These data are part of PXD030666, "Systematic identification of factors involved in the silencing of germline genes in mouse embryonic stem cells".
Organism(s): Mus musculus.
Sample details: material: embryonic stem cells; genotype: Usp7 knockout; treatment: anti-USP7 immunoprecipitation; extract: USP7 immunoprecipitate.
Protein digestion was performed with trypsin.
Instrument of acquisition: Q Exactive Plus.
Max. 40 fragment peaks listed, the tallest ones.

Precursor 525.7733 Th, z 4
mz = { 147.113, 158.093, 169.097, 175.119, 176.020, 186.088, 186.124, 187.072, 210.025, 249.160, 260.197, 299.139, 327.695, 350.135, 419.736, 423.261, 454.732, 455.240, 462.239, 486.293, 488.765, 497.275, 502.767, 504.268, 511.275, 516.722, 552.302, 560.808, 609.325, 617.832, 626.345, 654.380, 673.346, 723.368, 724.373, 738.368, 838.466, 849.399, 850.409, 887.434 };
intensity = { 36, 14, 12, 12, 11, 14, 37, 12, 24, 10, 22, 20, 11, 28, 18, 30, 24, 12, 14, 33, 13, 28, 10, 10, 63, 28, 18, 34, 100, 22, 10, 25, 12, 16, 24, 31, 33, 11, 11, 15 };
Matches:
- NADKHKDVIVNQEGEYIK | firm, 99%
Calculated mass: 2099.0647 Da; Precursor error: -0.3 ppm; Matched intensity: 54%; Bond coverage: 11 of 17; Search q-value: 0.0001; From protein: Isoform 2 of Echinoderm microtubule-associated protein-like 4 (Eml4, Q3UMY5-2); Position in protein: 153-170; Protein's organism: Mus musculus; Precursor neutral mass: 2099.064 Da; Stretches of unproven order: N1-A2, D3-V8
Identified fragments: y(1) at 147.113; a(2) at 158.093; b(2) at 186.088; internal-AD at 187.072; y(2) at 260.197; internal-GEY at 350.135; y(3) at 423.261; b(8)^2+ at 454.732; b(9)-17^2+ at 502.767; b(9)^2+ at 511.275; y(4) at 552.302; b(10)^2+ at 560.808; y(5) at 609.325; b(11)^2+ at 617.832; b(12)-17^2+ at 673.346; y(6) at 738.368; y(7)-17 at 849.399; y(7)-17 13C at 850.409